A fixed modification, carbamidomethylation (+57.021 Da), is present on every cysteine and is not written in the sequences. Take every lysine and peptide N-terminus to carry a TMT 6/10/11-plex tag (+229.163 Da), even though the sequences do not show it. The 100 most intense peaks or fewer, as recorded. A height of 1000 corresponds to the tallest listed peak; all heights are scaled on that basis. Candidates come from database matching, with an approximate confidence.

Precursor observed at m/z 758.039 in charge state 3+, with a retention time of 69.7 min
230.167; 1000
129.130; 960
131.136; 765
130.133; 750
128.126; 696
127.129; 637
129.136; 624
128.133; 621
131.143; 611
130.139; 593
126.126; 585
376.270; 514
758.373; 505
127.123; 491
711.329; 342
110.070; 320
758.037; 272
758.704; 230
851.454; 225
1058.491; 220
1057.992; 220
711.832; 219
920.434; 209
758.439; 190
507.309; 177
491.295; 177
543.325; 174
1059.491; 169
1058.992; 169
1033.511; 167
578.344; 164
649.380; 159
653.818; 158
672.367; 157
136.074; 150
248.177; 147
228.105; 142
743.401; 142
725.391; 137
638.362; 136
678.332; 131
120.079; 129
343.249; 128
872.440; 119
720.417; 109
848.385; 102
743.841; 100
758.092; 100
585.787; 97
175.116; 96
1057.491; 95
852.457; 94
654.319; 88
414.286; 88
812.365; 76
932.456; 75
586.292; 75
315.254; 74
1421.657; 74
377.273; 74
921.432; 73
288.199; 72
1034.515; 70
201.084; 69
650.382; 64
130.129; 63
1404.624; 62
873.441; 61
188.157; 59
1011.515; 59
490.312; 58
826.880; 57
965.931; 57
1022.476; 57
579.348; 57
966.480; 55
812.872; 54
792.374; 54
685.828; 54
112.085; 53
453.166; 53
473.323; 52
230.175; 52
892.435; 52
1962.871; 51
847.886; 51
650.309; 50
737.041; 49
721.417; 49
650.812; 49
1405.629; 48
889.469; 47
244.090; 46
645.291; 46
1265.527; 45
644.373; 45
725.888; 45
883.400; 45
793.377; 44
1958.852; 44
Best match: LAEQ(+0.98)AERYDDMAAAMK
Estimated probability: 99%
Elemental formula: C91[13C]8H160N22[15N]2O32S2
Calculated mass: 2271.1281 Da
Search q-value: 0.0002
Measured neutral mass: 2271.095 Da
Order not shown by the fragments: R7-D9
Peak annotations:
* 376.270 = y1+
* 507.309 = y2+
* 578.344 = y3+
* 649.380 = y4+
* 720.417 = y5+
* 851.454 = y6+
* 966.480 = y7+
* 343.249 = b1+
* 414.286 = b2+
* 543.325 = b3+
* 672.367 = b4+
* 743.401 = b5+
* 872.440 = b6+
* 653.818 = b9++
* 1421.657 = b10+
* 711.329 = b10++
* 812.365 = b12++
* 847.886 = b13++
* 883.400 = b14++
* 725.391 = b5-H2O+
* 1011.515 = b7-NH3+
* 1404.624 = b10-NH3+
* 315.254 = a1+
* 644.373 = a4+
* 758.037 = prec+++
* 112.085 = imm R-NH3
* 136.074 = imm Y
* 230.167 = whole tag
* 126.126 = tag reporter
* 127.123 = tag reporter
* 127.129 = tag reporter
* 128.126 = tag reporter
* 128.133 = tag reporter
* 129.130 = tag reporter
* 129.136 = tag reporter
* 130.129 = tag reporter
* 130.133 = tag reporter
* 130.139 = tag reporter
* 131.136 = tag reporter
* 131.143 = tag reporter
* 377.273 = y1+ M+1
* 579.348 = y3+ M+1
* 650.382 = y4+ M+1
* 654.319 = b9++ M+1
* 711.832 = b10++ M+1
* 721.417 = y5+ M+1
* 758.373 = prec+++ M+1
* 758.704 = prec+++ M+2
* 812.872 = b12++ M+1
* 848.385 = b13++ M+1
* 852.457 = y6+ M+1
* 873.441 = b6+ M+1
* 1405.629 = b10-NH3+ M+1

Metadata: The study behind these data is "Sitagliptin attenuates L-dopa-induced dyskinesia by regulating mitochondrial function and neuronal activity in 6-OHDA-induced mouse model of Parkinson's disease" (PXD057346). Species: Mus musculus. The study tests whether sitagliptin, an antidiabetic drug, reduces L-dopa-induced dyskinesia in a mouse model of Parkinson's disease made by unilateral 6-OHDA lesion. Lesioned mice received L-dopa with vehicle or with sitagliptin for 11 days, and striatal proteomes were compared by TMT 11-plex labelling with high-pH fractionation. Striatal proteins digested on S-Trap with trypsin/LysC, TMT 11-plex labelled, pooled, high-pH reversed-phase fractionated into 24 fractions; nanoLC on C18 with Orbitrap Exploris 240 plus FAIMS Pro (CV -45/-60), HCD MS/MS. Sample conditions: run type: fraction series; material: striatum; mixed conditions: vehicle + L-dopa and sitagliptin + L-dopa; fraction: fraction 07. Digested with trypsin. Mass spectrometer Orbitrap Exploris 240, fragmentation HCD.